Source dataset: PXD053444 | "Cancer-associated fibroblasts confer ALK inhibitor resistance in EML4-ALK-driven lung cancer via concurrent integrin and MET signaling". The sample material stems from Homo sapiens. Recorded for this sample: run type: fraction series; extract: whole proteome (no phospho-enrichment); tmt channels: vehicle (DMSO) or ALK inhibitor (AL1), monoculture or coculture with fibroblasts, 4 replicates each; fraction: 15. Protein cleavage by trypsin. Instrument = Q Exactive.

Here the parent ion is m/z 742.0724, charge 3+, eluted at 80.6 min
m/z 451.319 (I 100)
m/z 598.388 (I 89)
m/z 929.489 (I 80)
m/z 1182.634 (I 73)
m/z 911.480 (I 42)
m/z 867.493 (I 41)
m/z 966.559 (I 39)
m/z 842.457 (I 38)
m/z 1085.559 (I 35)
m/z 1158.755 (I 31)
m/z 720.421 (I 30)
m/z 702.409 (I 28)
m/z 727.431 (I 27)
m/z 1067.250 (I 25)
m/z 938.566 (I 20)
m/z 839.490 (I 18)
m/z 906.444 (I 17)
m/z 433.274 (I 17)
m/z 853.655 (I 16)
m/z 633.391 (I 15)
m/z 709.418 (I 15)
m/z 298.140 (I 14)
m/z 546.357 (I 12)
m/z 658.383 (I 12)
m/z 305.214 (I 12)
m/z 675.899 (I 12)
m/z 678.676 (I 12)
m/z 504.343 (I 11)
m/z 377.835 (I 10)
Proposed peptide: (tmtpro)-QISSFVSEISDEFK(tmtpro) (99%)
Modifications: a TMTpro tag on the N-terminus and a TMTpro tag on K14 | Molecular formula: C88[13C]14H160N18[15N]4O32 | Bond coverage: 12 of 13
Labelled peaks: y1 (451.319); y2 (598.388); y3 (727.431); y4 (842.457); y5 (929.489); b1 (433.274); b2 (546.357); b3 (633.391); b4 (720.421); b5 (867.493); b6 (966.559); b8 (1182.634); y3-H2O (709.418); y5-H2O (911.480); b4-H2O (702.409); a5 (839.490); a6 (938.566); whole tag (305.214)